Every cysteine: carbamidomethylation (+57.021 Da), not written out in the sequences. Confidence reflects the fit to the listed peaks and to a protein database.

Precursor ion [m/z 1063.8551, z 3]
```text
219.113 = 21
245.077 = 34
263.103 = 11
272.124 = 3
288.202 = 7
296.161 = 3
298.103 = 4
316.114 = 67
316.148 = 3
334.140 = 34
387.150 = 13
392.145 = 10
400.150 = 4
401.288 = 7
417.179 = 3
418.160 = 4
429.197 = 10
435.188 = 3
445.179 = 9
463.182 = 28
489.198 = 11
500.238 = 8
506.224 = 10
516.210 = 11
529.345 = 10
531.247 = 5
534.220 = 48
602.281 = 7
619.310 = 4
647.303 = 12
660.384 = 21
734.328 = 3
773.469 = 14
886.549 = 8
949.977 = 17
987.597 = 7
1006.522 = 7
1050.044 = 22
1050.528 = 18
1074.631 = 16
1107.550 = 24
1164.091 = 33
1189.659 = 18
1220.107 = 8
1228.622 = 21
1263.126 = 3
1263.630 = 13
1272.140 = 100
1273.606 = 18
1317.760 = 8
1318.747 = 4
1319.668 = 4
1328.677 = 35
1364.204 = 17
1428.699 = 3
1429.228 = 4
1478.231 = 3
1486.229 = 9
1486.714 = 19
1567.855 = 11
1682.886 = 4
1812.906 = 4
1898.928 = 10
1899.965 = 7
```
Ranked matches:
- AFDEAISELDSLSEDSYKDSTLIMQLLR, firm
Monoisotopic mass: 3188.5435 Da | Matched intensity: 87% | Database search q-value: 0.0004 | Protein: 14-3-3 domain-containing protein (TRIADDRAFT_63361, B3S468) | Location: 199-226 | Measured neutral mass: 3188.543 Da | Stretches of unproven order: A1-F2, S13-E14, S16-Y17, L27-R28
Fragment matches: 219.11 (b(2)), 245.08 (int DE), 263.10 (int FD), 288.20 (y(2)), 298.10 (int DEA-H2O), 316.11 (int DEA), 316.15 (int LDS), 334.14 (b(3)), 392.15 (int FDE), 401.29 (y(3)), 429.20 (int DEAI), 435.19 (a(4)), 445.18 (b(4)-H2O), 463.18 (b(4)), 506.22 (a(5)), 516.21 (b(5)-H2O), 529.35 (y(4)), 534.22 (b(5)), 619.31 (a(6)), 647.30 (b(6)), 660.38 (y(5)), 734.33 (b(7)), 773.47 (y(6)), 886.55 (y(7)), 949.98 (y(16)^2), 987.60 (y(8)), 1006.52 (y(17)^2), 1050.04 (y(18)^2), 1074.63 (y(9)), 1107.55 (y(19)^2), 1164.09 (y(20)^2), 1189.66 (y(10)), 1220.11 (y(21)-NH3^2), 1228.62 (y(21)^2), 1263.13 (y(22)-H2O^2), 1263.63 (y(22)-NH3^2), 1272.14 (y(22)^2), 1273.61 (b(12)-H2O), 1317.76 (y(11)), 1319.67 (y(23)-H2O^2), 1328.68 (y(23)^2), 1364.20 (y(24)^2), 1428.70 (y(25)^2), 1486.23 (y(26)^2), 1567.86 (y(13)), 1682.89 (y(14)), 1898.93 (y(16))

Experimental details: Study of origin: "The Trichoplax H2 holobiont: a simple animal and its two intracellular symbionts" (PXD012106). Source organism: Trichoplax sp. H2. Conditions of this sample: material: whole animals. For digestion, trypsin was used. Which instrument and fragmentation? Q Exactive and HCD.